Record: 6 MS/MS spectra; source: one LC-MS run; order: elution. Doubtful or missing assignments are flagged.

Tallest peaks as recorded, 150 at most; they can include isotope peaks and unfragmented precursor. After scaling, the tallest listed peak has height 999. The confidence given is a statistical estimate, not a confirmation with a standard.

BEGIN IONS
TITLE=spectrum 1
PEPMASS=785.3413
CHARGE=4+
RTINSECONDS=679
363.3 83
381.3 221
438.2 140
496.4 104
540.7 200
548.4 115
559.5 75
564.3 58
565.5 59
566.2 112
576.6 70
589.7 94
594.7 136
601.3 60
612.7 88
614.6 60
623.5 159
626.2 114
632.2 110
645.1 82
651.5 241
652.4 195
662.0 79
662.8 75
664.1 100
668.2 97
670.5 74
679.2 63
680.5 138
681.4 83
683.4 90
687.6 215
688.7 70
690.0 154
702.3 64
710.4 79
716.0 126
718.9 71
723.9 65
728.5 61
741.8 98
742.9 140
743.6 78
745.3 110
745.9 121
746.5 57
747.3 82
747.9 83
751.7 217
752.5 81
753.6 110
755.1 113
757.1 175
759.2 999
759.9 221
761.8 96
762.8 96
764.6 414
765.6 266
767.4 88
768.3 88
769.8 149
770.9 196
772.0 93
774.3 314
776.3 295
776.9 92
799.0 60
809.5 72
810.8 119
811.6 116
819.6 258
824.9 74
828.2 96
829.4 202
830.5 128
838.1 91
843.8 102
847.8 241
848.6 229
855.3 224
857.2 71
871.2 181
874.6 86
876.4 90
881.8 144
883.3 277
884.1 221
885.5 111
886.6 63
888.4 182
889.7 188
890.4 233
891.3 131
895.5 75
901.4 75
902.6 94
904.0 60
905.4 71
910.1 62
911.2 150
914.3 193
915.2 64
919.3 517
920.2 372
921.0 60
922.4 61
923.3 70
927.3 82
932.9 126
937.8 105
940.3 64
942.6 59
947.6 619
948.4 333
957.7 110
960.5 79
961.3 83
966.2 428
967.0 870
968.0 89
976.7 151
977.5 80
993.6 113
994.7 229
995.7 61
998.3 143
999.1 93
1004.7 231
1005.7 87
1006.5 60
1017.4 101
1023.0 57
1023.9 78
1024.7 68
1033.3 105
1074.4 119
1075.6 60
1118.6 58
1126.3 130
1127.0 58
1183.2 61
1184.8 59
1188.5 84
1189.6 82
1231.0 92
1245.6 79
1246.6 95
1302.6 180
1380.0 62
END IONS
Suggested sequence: no peptide assigned

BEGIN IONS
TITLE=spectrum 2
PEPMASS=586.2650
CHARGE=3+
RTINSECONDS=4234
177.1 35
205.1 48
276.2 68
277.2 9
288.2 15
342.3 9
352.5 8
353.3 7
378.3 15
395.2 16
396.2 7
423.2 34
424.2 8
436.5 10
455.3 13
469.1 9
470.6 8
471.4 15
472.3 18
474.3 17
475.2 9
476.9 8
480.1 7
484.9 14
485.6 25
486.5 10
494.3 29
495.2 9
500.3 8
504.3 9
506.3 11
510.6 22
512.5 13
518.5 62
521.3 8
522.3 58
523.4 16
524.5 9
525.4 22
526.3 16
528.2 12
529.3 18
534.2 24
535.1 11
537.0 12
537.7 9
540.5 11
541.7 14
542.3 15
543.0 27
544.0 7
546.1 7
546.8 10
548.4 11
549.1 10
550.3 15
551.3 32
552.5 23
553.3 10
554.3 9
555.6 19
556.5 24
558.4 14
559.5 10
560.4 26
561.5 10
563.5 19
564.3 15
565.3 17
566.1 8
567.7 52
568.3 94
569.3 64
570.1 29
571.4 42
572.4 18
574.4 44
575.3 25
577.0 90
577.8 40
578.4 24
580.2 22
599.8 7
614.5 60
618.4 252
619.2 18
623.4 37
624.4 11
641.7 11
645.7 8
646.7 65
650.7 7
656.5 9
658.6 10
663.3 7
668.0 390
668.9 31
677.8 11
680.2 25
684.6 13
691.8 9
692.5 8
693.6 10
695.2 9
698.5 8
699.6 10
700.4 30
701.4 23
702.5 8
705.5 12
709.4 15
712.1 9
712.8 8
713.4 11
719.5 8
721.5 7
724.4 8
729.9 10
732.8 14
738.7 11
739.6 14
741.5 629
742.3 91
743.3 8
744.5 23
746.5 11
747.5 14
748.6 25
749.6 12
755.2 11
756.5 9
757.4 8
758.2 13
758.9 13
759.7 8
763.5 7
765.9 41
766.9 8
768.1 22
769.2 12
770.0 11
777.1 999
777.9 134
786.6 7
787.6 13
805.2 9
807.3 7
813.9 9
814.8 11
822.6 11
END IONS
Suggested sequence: unknown

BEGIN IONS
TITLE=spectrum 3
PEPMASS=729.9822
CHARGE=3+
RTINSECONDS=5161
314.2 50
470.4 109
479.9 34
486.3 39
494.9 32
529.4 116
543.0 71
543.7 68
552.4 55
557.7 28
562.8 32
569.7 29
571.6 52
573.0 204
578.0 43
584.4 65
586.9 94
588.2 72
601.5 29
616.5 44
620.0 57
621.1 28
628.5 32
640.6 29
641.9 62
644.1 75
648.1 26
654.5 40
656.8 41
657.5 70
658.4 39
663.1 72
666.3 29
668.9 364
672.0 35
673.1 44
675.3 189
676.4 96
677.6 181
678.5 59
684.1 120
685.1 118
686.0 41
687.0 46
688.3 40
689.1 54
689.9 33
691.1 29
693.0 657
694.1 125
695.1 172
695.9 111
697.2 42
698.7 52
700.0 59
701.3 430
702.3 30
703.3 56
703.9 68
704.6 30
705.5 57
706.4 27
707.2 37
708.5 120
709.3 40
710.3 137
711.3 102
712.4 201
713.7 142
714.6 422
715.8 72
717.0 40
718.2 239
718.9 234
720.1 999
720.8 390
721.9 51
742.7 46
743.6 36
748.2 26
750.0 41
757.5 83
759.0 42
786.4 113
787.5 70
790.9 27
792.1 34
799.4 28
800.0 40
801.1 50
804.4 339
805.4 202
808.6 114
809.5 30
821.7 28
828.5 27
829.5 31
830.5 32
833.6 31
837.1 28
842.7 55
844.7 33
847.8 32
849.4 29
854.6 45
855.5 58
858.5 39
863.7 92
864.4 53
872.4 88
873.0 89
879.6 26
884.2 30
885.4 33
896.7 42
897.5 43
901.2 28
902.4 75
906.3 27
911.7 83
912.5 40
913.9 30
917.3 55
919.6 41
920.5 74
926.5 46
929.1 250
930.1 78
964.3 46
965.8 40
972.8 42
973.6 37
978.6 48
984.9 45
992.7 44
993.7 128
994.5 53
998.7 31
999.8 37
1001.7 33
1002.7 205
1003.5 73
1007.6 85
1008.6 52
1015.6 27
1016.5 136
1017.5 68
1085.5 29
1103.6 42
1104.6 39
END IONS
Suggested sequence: none found

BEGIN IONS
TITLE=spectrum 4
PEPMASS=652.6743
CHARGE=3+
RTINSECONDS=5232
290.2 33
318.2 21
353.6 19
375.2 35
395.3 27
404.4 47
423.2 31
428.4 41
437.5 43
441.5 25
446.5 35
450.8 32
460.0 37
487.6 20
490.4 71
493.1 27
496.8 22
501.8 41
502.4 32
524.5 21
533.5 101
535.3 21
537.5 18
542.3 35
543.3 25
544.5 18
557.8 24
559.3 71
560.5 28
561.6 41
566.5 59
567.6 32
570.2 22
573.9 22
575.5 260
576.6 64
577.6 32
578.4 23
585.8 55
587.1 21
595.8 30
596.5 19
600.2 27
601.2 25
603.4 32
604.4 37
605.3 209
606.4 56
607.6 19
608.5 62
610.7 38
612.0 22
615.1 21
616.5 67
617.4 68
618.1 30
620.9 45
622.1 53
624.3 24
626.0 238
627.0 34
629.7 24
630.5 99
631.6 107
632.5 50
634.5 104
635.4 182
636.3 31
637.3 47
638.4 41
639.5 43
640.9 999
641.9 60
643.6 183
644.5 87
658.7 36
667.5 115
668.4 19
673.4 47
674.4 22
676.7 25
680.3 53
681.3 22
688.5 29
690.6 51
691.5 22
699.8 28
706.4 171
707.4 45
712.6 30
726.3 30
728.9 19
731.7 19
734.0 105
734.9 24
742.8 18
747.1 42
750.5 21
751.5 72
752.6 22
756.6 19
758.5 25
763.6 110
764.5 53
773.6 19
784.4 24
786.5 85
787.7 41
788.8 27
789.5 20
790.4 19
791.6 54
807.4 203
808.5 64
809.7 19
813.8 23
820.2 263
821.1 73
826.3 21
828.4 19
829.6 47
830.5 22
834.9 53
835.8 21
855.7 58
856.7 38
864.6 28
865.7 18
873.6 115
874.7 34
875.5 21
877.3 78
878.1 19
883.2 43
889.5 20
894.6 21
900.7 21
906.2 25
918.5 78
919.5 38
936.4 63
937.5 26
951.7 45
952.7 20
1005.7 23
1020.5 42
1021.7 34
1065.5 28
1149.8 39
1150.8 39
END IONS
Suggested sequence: [Carbamidomethyl]-KLFIGGLSFETTDDSLR [weak]
Fragment annotation: y3+ at 375.2; y4+ at 490.4; y9-H2O++ at 533.5; b4+ at 559.3; b4+ isotope at 560.5; b10++ at 575.5; y5+ at 605.3; y5+ isotope at 606.4; b11++ at 626.0; b12-H2O++ at 667.5; b6+ at 673.4; b6+ isotope at 674.4; y6+ at 706.4; y6+ isotope at 707.4; b13++ at 734.0; b7+ at 786.5; b7+ isotope at 787.7; y7+ at 807.4; y7+ isotope at 808.5; b8+ at 873.6; b8+ isotope at 874.7; b9+ at 1020.5; b9+ isotope at 1021.7

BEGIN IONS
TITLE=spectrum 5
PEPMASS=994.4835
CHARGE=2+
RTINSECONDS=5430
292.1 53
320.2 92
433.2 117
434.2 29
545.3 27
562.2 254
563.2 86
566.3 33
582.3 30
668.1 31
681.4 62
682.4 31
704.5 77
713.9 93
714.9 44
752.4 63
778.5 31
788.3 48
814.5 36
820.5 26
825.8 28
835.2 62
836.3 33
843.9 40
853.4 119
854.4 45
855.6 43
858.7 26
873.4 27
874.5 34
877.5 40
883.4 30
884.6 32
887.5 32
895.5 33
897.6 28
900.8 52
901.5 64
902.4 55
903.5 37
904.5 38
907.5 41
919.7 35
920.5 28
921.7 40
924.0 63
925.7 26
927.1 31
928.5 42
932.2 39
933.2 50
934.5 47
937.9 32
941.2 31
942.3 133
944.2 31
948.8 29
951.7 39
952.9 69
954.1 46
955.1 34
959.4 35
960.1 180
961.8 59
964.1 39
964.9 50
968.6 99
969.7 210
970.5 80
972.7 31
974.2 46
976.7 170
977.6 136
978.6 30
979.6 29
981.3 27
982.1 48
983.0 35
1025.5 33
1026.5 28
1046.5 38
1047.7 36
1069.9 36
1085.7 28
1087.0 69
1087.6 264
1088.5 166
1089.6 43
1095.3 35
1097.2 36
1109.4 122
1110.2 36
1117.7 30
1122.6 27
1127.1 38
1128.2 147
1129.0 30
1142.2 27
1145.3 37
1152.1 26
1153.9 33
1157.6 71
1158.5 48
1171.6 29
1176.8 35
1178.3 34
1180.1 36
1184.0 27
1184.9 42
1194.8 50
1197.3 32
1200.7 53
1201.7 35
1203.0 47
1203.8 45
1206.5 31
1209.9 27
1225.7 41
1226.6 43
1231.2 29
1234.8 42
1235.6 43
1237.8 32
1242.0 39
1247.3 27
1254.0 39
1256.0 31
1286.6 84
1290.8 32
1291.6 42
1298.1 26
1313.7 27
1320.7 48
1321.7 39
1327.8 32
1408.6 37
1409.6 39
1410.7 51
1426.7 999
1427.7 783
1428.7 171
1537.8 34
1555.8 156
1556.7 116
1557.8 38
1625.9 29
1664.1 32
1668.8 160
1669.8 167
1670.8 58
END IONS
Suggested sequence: [Carbamidomethyl]-YVLEPEISFTADNSFAK [moderate]
Fragment annotation: a2+ at 292.1; b2+ at 320.2; b3+ at 433.2; b4+ at 562.2; b4+ isotope at 563.2; y5+ at 566.3; y6+ at 681.4; y6+ isotope at 682.4; y13++ at 713.9; y7+ at 752.4; b6+ at 788.3; y8+ at 853.4; y8+ isotope at 854.4; a7+ at 873.4; b7-H2O+ at 883.4; b7+ at 901.5; y10+ at 1087.6; y10+ isotope at 1088.5; y11+ at 1200.7; y11+ isotope at 1201.7; y13-H2O+ at 1408.6; y13-NH3+ at 1409.6; y13+ at 1426.7; y13+ isotope at 1427.7; y14-H2O+ at 1537.8; y14+ at 1555.8; y14+ isotope at 1556.7; y15+ at 1668.8; y15+ isotope at 1669.8

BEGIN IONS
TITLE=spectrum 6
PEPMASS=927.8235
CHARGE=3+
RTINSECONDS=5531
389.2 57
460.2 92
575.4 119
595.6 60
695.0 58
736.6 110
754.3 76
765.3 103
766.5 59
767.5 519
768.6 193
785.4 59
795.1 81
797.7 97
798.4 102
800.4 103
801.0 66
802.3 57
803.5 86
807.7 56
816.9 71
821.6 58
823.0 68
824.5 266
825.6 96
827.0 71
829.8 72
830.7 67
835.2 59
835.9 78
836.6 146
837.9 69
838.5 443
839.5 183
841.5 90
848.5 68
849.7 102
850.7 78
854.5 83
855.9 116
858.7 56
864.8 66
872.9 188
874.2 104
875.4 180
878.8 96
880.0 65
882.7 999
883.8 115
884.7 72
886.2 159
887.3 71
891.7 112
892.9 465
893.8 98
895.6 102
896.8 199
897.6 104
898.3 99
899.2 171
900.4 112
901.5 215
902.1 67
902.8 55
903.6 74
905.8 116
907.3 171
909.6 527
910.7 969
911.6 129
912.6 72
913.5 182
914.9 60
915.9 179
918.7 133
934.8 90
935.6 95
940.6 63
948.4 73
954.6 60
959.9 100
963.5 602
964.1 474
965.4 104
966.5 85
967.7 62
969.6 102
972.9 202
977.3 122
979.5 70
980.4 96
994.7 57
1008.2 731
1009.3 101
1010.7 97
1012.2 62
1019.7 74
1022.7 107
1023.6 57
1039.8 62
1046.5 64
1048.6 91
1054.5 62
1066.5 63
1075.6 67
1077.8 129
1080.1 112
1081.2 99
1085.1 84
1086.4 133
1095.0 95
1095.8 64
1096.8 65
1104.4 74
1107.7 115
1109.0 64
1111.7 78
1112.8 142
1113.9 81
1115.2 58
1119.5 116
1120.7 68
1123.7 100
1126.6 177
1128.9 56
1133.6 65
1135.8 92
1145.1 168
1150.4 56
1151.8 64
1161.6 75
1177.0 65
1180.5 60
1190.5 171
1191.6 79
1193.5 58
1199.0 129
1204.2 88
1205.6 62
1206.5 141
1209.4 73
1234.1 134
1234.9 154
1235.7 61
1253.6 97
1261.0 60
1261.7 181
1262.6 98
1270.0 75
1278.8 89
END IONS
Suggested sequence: [Carbamidomethyl]-AFLADPSAFAAAAPVAAATTAAPAAAAAPAK [very weak]
Fragment annotation: b3+ at 389.2; b4+ at 460.2; b5+ at 575.4; b16++ at 765.3; y9+ at 767.5; y9+ isotope at 768.6; b17++ at 800.4; y10+ at 838.5; y10+ isotope at 839.5; y11+ at 909.6; b21-H2O++ at 963.5; b22++ at 1008.2; y12+ at 1010.7; b10+ at 1048.6; y13+ at 1111.7; b11+ at 1119.5; b11+ isotope at 1120.7; y27++ at 1161.6; b12+ at 1190.5; b12+ isotope at 1191.6; b27++ at 1199.0; b28++ at 1234.1; y15+ or y29++ at 1253.6; b13+ at 1261.7; b13+ isotope at 1262.6

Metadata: The sample was sourced from Rattus norvegicus. Affinity purification of beta-catenin from rat aortic vascular smooth muscle cells (A10) followed by LC-MS/MS to identify novel beta-catenin interacting proteins. Anti-beta-catenin immunoprecipitates were compared with pre-immune rabbit serum negative control pull-downs from separate biological replicates. Sample details: strain: A10 (ATCC CRL-1476); material: aortic vascular smooth muscle cells; medium: high glucose DMEM with 10% fetal bovine serum; treatment: anti-beta-catenin antibody pull-down; extract: immunoprecipitate eluate. The protease used was trypsin. The mass spectrometer used was LTQ Orbitrap Elite, with CID as the fragmentation method. Fragments were measured at unit resolution, so match them within 0.5 m/z.